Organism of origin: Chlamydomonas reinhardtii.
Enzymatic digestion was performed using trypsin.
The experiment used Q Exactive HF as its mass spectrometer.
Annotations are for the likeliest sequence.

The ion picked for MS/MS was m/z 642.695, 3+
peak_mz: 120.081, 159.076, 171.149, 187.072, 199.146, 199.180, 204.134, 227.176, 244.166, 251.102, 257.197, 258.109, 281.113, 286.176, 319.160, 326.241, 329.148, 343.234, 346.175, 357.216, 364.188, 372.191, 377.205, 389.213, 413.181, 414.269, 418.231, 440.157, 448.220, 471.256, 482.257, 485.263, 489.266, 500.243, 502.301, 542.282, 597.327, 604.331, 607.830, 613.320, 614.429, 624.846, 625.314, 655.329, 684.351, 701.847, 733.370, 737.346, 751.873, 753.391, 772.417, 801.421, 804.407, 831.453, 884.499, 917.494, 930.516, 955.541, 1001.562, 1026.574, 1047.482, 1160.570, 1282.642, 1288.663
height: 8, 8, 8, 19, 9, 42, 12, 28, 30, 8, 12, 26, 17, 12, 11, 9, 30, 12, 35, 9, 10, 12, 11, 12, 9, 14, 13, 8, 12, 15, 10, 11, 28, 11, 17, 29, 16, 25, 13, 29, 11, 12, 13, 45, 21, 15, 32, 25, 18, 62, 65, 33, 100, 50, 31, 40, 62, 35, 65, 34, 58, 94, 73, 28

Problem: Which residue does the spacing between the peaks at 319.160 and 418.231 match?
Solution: The match is valine (V): gap 99.071, residue mass 99.068.

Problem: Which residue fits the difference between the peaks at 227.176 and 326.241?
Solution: Gap of 99.065 observed, consistent with residue mass 99.068 for valine (V).

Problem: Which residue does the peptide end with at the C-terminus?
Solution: Residue: lysine (K).

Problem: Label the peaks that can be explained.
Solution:
204.13: y2 +GK
319.16: y3 +D
418.23: y4 +V
489.27: y5 +A
772.42: y8 +PSV
1047.48: y10 +DC[+57.0215]
1160.57: y11 +L
1288.66: y12 +K
701.85: y13^2 +N
227.18: b2 +LI
326.24: b3 +V
471.26: y5-H2O
199.18: a2
357.22: internal-KLD

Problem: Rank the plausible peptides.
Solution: LIVVVNKLDC[+57.0215]PSVAVDGK 99%

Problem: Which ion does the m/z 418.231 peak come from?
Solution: The signal at m/z 418.231 corresponds to y4, namely the last 4 residues (VDGK), charge 1+.

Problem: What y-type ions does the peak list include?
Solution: y2, y3, y4, y5, y8, y10, y11, y12 and y13.

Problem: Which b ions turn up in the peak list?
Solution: b2 and b3.